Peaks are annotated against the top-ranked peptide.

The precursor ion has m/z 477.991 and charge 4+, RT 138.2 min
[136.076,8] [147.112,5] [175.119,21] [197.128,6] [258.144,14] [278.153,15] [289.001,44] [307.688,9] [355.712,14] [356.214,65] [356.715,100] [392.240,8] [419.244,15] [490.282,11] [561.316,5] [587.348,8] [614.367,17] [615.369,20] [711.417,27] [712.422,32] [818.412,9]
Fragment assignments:
- y1, 175.119
- b3, 258.144
- y3, 419.244
- y4, 490.282
- y5, 561.316
- y7, 818.412
Interpretation: SGLVTGGEDFKEQAAMLR (prob. 0.90)
PTMs: none
Matched intensity: 16%
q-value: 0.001
Protein: ATP-dependent DEAD-box RNA helicase require for 50S ribosomal subunit biogenesis (srmB, Q88ED3)
Location: 102-119
Protein's organism: Pseudomonas putida
Residues whose order the peaks leave open: S1-L3, V4-K11, E12-Q13, M16-L17

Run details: The specimen is from Pseudomonas putida KT2440. Recorded for this sample: strain: PaW85 (KT2440 isogenic); material: whole cells; genotype: rluA deletion; medium: M9 glucose + casamino acids; time: mid-log phase. Cleaved with trypsin. MS used: LTQ Orbitrap XL.